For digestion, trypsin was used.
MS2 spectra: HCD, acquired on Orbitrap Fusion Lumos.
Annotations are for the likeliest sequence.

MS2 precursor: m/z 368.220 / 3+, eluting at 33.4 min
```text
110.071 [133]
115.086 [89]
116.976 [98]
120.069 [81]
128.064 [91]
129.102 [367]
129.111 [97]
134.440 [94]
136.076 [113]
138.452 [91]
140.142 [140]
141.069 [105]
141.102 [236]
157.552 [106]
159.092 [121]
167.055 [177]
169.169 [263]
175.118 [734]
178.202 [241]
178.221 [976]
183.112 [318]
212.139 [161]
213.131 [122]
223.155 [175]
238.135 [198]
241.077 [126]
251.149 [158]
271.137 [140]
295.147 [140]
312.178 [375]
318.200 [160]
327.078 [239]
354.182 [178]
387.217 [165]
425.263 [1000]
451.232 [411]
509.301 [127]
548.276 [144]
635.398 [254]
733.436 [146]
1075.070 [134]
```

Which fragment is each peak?
y1 +R	175.118
y2 +H	312.178
y3 +I	425.263
y3++	213.131
y5 +PI	635.398
y5++	318.200
y2-NH3	295.147
b2-NH3	354.182
b3-NH3	451.232
b4-NH3	548.276
immonium H	110.071
immonium R	129.111

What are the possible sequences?
- QK(gg)PPIIHR, 95%

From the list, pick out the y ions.
y1, y2, y3 and y5.